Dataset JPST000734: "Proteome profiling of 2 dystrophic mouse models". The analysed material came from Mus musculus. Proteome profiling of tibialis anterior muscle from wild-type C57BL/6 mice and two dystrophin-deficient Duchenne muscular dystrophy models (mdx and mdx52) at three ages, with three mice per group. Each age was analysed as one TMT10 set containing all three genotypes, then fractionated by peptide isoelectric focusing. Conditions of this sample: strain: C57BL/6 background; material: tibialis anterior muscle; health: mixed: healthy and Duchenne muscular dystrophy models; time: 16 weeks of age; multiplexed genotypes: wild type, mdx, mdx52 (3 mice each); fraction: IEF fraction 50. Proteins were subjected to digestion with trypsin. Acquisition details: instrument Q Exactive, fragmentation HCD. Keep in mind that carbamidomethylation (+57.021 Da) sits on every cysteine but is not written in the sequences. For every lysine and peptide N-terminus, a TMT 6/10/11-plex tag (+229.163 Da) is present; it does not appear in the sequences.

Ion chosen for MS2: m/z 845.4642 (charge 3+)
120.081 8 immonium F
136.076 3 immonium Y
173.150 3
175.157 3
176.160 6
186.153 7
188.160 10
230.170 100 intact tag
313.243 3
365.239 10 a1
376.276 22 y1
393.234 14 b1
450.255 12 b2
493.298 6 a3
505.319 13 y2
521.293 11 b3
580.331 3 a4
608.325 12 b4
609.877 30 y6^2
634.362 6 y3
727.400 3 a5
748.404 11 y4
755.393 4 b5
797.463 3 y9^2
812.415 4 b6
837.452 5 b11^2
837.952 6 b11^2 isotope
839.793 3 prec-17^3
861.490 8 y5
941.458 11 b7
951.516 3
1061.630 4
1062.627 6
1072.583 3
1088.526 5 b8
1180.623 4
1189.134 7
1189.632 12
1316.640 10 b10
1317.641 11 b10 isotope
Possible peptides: {"YGASFGEFIDKLNEEK": "firm, 99%"}
Elemental formula: C108[13C]12H183N22[15N]3O34
Share of listed intensity explained: 82%
Backbone bonds with an ion: 14 of 15
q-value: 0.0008
Protein's organism: Mus musculus
Precursor neutral mass: 2533.371 Da
Order taken from the database: I9-D10